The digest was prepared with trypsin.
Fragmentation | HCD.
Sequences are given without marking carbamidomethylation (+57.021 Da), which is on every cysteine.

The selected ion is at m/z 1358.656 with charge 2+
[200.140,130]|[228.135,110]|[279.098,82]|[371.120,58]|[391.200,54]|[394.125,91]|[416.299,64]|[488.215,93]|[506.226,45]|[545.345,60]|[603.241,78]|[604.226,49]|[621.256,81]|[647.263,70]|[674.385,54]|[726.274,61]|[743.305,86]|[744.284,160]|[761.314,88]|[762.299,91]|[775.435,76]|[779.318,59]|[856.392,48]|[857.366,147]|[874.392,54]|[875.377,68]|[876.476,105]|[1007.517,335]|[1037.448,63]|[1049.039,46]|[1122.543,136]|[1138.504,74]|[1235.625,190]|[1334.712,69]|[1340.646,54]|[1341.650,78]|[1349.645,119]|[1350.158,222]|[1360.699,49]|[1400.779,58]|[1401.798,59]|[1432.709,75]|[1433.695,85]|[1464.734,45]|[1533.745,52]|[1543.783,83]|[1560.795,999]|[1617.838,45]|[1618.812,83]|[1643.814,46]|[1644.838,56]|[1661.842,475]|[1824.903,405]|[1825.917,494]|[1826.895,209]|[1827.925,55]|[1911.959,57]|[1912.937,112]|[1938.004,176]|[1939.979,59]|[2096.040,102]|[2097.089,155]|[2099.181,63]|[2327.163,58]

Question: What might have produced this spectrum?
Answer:
1. QVYDDGTLYTPEVLDMTTEELRK	99%

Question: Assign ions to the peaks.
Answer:
  1560.795 y_13
  1825.917 y_15 iso1
  1661.842 y_14
  1824.903 y_15
  1007.517 y_8
  1350.158 precursor-NH3(2+)
  1235.625 y_10
  1938.004 y_16
  1122.543 y_9
  200.140 a_2
  1349.645 precursor-H2O(2+)
  228.135 b_2
  876.476 y_7
  2096.040 y_18
  488.215 b_4-H2O
  762.299 b_7-NH3
  394.125 int YDD
  761.314 b_7-H2O
  1543.783 y_13-NH3
  279.098 int YD
  621.256 b_5
  603.241 b_5-H2O
  775.435 y_6
  1138.504 b_10-H2O
  1334.712 y_11
  875.377 b_8-NH3
  416.299 y_3
  1037.448 b_9-H2O
  545.345 y_4
  779.318 b_7
  1644.838 y_14-NH3
  874.392 b_8-H2O
  674.385 y_5
  391.200 b_3
  604.226 b_5-NH3
  1643.814 y_14-H2O
  506.226 b_4

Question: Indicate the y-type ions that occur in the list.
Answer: y3, y4, y5, y6, y7, y8, y9, y10, y11, y13, y14, y15, y16 and y18.

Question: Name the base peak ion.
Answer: The ion observed at m/z 1560.795 is y_13. It represents the last 13 residues (PEVLDMTTEELRK), charge 1+.